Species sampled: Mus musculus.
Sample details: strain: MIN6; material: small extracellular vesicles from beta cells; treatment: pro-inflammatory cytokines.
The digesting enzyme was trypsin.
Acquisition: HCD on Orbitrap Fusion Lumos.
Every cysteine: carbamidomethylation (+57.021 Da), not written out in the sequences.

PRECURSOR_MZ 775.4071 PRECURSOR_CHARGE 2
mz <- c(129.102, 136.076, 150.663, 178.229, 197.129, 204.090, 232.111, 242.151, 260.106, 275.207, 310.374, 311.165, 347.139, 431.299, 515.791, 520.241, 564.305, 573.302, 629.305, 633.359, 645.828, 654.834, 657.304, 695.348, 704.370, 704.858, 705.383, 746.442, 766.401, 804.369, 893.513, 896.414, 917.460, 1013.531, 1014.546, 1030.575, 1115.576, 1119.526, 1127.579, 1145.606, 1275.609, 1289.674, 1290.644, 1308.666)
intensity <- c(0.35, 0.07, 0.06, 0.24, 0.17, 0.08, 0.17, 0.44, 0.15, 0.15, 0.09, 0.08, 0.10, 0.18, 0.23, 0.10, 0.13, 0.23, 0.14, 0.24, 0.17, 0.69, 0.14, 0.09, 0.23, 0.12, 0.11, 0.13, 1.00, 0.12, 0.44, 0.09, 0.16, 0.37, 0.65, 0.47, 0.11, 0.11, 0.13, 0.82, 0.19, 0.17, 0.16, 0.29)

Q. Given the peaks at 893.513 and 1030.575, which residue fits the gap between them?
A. Gap of 137.062 observed, consistent with residue mass 137.059 for histidine (H).

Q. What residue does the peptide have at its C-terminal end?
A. Lysine (K)

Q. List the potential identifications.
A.
1. AAVYN(deam)HFISDGVKK	99%

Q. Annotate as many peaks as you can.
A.
- y1-H2O, 129.102
- immonium Y, 136.076
- b3, 242.151
- y2, 275.207
- y4, 431.299
- y9 2+, 515.791
- b5, 520.241
- y10-H2O 2+, 564.305
- y10 2+, 573.302
- b12-H2O 2+, 629.305
- y6, 633.359
- y11-H2O 2+, 645.828
- y11 2+, 654.834
- b6, 657.304
- y12 2+, 704.370
- y7, 746.442
- precursor-H2O 2+, 766.401
- b7, 804.369
- y8, 893.513
- b8, 917.460
- y9-NH3, 1013.531
- y9, 1030.575
- b10, 1119.526
- y10-H2O, 1127.579
- y10, 1145.606
- b12, 1275.609
- y11-H2O, 1290.644
- y11, 1308.666

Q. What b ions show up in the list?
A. b3, b5, b6, b7, b8, b10 and b12.

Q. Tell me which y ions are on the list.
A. y2, y4, y6, y7, y8, y9, y10, y11 and y12.

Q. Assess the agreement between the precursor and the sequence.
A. Since the calculated m/z is 775.4041, the error works out to +3.9 ppm.